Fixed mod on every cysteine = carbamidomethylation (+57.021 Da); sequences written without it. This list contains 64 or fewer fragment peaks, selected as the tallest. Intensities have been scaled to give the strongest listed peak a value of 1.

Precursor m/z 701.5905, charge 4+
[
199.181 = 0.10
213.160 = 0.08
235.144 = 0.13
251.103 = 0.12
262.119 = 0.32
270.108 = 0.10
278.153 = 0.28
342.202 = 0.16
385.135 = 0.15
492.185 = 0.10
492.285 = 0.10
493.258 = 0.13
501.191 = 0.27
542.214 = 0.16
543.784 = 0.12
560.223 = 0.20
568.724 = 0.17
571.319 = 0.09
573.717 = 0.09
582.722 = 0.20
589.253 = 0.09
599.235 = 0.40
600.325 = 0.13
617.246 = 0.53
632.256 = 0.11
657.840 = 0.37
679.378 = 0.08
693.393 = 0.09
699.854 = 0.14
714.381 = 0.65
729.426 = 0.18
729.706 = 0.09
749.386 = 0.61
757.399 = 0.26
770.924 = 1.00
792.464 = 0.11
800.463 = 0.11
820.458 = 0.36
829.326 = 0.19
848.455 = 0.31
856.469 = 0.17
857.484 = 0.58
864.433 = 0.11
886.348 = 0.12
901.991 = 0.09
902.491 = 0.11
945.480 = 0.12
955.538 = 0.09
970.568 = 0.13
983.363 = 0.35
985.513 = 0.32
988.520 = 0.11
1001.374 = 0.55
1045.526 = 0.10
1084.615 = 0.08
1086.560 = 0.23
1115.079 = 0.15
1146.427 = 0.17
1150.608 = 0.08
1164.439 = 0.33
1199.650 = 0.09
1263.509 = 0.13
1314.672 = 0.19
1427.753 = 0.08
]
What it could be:
  EGRGCGPN[Deamidated]GDYVLLDLTHVGAETIMK	near certain
Elemental formula: C119H191N33O41S2
Calculated mass: 2802.3317 Da
Precursor error: +0.4 ppm
Protein: Succinate dehydrogenase flavoprotein subunit (sdhA, Q0K8F9)
Stretches of unproven order: E1-C5, G20-E22, T23-I24, M25-K26
Interpreted peaks: 213.160: int VL, 270.108: int GPN[Deamidated], 278.153: y2, 342.202: int LLD, 385.135: int PN[Deamidated]GD, 492.185: b10-H2O++, 492.285: y4, 493.258: y9++, 501.191: b10++, 542.214: b5-H2O, 543.784: y10++, 560.223: b5, 573.717: b11-H2O++, 582.722: b11++, 589.253: a6, 599.235: b6-H2O, 600.325: y11++, 617.246: b6, 632.256: b12++, 657.840: y12++, 714.381: y13++, 729.706: y20+++, 749.386: y7, 770.924: y14++, 820.458: y15++, 829.326: b8, 848.455: y8, 886.348: b9, 901.991: y16++, 902.491: y16++ isotope, 983.363: b10-H2O, 985.513: y9, 1001.374: b10, 1045.526: y19++, 1086.560: y10, 1146.427: b11-H2O, 1164.439: b11, 1199.650: y11, 1263.509: b12, 1314.672: y12, 1427.753: y13

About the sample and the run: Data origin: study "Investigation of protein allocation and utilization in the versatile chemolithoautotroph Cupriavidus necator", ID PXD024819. The sample analysed here came from Cupriavidus necator H16. Conditions of this sample: strain: H16 (DSM 428); genome: GCA_000009285.2; material: whole cells; setting: chemostat steady state; medium: minimal medium, ammonium limitation (fructose carbon source); dilution rate: 0.20 per hour. Digestion: trypsin. Instrument: Q Exactive HF; fragmentation: HCD.